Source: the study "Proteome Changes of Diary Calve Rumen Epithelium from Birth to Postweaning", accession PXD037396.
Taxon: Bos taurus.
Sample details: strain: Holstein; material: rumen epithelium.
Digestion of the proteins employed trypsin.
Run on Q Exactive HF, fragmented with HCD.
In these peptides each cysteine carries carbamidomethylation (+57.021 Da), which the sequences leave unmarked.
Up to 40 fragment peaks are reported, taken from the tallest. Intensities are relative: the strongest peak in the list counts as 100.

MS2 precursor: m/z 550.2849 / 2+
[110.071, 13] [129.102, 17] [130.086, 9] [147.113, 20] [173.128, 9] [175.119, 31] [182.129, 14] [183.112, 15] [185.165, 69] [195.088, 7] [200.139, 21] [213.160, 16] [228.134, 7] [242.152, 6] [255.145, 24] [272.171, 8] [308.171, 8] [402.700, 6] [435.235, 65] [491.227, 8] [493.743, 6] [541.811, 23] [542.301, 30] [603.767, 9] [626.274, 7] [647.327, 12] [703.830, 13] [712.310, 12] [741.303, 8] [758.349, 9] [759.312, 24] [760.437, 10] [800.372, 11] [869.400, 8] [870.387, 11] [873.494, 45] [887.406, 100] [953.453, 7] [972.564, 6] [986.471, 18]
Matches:
* LVSSTSDLQK with a sodium ion in place of a proton (+21.982 Da) (unlocalised): 0.90
Annotated peaks:
147.11 → y1
800.37 → y7
887.41 → y8
986.47 → y9
493.74 → y9^2
213.16 → b2
712.31 → b7
953.45 → b9
129.10 → y1-18
130.09 → y1-17
869.40 → y8-18
870.39 → y8-17
185.17 → a2